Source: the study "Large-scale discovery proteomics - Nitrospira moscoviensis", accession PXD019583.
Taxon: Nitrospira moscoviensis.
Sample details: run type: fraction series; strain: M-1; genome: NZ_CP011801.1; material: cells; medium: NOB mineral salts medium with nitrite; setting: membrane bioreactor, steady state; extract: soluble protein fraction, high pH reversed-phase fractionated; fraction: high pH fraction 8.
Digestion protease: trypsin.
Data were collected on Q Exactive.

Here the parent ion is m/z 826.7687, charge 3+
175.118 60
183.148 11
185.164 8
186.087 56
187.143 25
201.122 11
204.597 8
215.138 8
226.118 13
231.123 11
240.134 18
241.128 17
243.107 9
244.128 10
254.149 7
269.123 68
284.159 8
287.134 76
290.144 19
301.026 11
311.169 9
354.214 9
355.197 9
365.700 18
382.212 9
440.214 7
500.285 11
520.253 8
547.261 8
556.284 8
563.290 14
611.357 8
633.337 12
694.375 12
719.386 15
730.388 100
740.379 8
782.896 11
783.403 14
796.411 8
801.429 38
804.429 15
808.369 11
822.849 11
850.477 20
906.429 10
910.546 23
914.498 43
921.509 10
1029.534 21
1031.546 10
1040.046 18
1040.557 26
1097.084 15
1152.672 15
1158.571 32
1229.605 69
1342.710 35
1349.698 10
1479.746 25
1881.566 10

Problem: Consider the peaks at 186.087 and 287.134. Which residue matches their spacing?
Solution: Gap of 101.047 observed, consistent with residue mass 101.048 for threonine (T).

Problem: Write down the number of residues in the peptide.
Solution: A total of 23 residues.

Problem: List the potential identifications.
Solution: ANTLGVSIDKHLAEDLAPIMVDR, near certain

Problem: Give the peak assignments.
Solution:
175.118 y1
186.087 b2
187.143 internal TL-CO
201.122 internal SI
215.138 internal TL
244.128 internal DK
269.123 b3-H2O
287.134 b3
290.144 y2
365.700 y6++
382.212 b4-H2O
440.214 b5-NH3
520.253 y4
633.337 y5
730.388 y6
740.379 y13++
782.896 b15++
783.403 y7-H2O
801.429 y7
804.429 y14++
914.498 y8
1029.534 y9
1031.546 y19-NH3++
1040.046 y19++
1158.571 y10
1229.605 y11
1342.710 y12
1479.746 y13

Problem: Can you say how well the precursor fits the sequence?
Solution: Using the theoretical m/z of 826.7722, one obtains an error of -4.2 ppm.

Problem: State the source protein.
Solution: histidine kinase (NITMOv2_1387, A0A0K2GAB1), residues 573 to 595.